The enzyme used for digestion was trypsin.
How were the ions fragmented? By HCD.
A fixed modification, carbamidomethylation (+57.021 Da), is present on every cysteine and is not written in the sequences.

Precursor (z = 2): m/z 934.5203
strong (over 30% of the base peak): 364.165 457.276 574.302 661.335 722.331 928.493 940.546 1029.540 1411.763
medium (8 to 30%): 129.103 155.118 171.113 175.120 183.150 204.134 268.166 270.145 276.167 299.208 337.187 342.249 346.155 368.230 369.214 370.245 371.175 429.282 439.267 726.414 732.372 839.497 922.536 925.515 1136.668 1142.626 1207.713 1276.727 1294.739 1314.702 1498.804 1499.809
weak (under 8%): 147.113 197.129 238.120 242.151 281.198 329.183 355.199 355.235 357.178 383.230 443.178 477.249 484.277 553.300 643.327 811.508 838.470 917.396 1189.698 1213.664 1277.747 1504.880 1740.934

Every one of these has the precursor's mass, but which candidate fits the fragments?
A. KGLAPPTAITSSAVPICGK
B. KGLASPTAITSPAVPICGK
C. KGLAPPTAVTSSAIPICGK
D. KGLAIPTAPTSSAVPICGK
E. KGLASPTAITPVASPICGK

(E)
Matching b and y ions: 10 for A, 20 for B, 10 for C, 10 for D and 24 for E.

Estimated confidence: 99%
Peak identities:
- 129.103: y1-H2O
- 147.113: y1
- 171.113: GL internal
- 197.129: PV internal
- 204.134: y2
- 242.151: GLA internal
- 268.166: PVA internal
- 270.145: PTA internal
- 281.198: b3-H2O
- 299.208: b3
- 329.183: GLAS internal
- 342.249: a4
- 346.155: y3-H2O
- 355.199: PVAS internal
- 357.178: ASPT internal
- 364.165: y3
- 369.214: LASP internal
- 370.245: b4
- 371.175: PIC internal
- 383.230: PTAI internal
- 429.282: a5
- 439.267: b5-H2O
- 457.276: b5
- 477.249: y4
- 484.277: PTAIT internal
- 574.302: y5
- 643.327: y6-H2O
- 661.335: y6
- 726.414: b8
- 732.372: y7
- 811.508: a9
- 839.497: b9
- 922.536: b10-H2O
- 925.515: precursor-H2O++
- 928.493: y9
- 940.546: b10
- 1029.540: y10
- 1136.668: b12
- 1142.626: y11
- 1189.698: b13-H2O
- 1207.713: b13
- 1213.664: y12
- 1276.727: b14-H2O
- 1294.739: b14
- 1314.702: y13
- 1411.763: y14
- 1498.804: y15
- 1499.809: y15 M+1
- 1504.880: b16